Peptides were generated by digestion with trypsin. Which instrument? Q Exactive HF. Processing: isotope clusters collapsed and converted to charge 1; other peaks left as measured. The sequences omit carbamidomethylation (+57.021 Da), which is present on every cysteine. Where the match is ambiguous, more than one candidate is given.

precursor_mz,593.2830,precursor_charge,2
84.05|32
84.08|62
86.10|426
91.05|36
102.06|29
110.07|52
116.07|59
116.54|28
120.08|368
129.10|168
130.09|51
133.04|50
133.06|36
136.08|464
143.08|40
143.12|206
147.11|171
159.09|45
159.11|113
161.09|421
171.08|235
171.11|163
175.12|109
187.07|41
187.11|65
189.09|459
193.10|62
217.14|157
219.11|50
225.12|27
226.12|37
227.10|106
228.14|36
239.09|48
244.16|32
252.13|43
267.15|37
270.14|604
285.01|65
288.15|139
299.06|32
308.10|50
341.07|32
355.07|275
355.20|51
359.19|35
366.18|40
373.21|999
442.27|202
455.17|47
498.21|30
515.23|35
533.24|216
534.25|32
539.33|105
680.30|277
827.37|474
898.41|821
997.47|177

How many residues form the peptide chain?
10 residues long.

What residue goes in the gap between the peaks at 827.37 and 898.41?
For a gap of 71.04, the match is alanine (A), with residue mass 71.04.

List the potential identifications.
TSVAFFCPEK (0.99)

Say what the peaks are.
[(147.11, "y(1)"), (373.21, "y(3)"), (533.24, "y(4)"), (680.30, "y(5)"), (827.37, "y(6)"), (898.41, "y(7)"), (189.09, "b(2)"), (288.15, "b(3)"), (359.19, "b(4)"), (129.10, "y(1)-18"), (130.09, "y(1)-17"), (355.20, "y(3)-18"), (515.23, "y(4)-18"), (171.08, "b(2)-18"), (270.14, "b(3)-18"), (161.09, "a(2)"), (143.12, "int VA-28"), (159.11, "int SV-28"), (171.11, "int VA"), (187.11, "int SV"), (219.11, "int AF"), (227.10, "int PE"), (308.10, "int FC"), (366.18, "int AFF"), (84.05, "Imm-E-18"), (84.08, "Imm-K-17"), (102.06, "Imm-E"), (120.08, "Imm-F"), (133.04, "Imm-C(cam)")]